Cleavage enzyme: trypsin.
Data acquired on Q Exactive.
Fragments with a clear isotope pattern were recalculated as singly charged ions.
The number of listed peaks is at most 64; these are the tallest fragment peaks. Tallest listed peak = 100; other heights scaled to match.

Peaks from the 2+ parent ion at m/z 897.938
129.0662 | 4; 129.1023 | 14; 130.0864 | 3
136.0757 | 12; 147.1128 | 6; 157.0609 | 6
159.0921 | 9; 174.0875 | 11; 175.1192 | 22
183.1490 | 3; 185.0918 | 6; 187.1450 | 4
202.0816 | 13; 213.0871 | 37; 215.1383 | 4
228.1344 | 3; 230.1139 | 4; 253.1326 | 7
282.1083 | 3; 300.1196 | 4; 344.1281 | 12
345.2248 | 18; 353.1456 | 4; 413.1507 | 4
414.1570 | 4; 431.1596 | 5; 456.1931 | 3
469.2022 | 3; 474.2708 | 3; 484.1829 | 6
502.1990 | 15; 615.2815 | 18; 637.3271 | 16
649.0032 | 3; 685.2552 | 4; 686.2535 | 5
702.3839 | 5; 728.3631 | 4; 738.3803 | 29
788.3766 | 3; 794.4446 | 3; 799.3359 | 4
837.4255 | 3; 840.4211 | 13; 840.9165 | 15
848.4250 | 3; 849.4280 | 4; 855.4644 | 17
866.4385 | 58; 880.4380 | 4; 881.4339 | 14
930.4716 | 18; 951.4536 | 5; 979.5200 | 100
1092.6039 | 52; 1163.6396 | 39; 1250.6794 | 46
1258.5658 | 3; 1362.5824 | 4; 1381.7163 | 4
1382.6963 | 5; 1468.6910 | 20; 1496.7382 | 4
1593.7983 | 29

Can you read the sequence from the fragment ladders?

From precursor m/z 897.938 and charge 2+, the neutral mass comes to 1793.861 Da.

The y-ion series, read from the C-terminus, with a start of 19.018 (water plus a proton):
y1 175.1192: +156.1014 = R
y3 345.2248: +170.1056 = a gap (could be A + V, or G + L/I, in either order)
y4 474.2708: +129.0460 = E
y5 637.3271: +163.0563 = Y
y6 738.3803: +101.0532 = T
y7 866.4385: +128.0582 = Q
y8 979.5200: +113.0815 = L/I
y9 1092.6039: +113.0839 = L/I
y10 1163.6396: +71.0357 = A
y11 1250.6794: +87.0398 = S
y12 1381.7163: +131.0369 = M
y13 1496.7382: +115.0219 = D
y14 1593.7983: +97.0601 = P
What remains between the final y ion and the whole peptide (MH+)? 201.07 = a gap (could be N + S, in either order)

In the b series, reading runs from the N-terminus and begins at a proton (1.007):
b2 202.0816: +201.0743 = a gap (could be N + S, in either order)
b4 414.1570: +212.0754 = a gap (could be D + P, in either order)

These steps get as far as [201.0743 Da]PDMSALLQTYE[170.1056 Da]R, leaving the gaps open. Leu and Ile weigh the same, so both are written L.

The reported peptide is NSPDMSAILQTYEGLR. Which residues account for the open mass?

201.0743 Da is NS, whose residues add up to 201.075.
170.1056 Da is GL, whose residues add up to 170.106.
The whole peptide comes to 1793.862 Da, against 1793.861 measured.

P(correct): 99%
Ions assigned: Y immonium (136.08), a2 (174.09), y1 (175.12), internal SP (185.09), b2 (202.08), internal PD (213.09), internal QT (230.11), b3-NH3 (282.11), internal SPD (300.12), internal PDM (344.13), y3 (345.22), b4 (414.16), internal SPDM (431.16), y4 (474.27), internal PDMSA (502.20), internal PDMSAI (615.28), y5 (637.33), b7-H2O (685.26), b7-NH3 (686.25), y6 (738.38), b8-NH3 (799.34), y15 2+ (840.92), y7-H2O (848.43), y7-H2O isotope (849.43), y7 (866.44), y8 (979.52), y9 (1092.60), y10 (1163.64), y11 (1250.68), y12 (1381.72), y13 (1496.74), y14 (1593.80)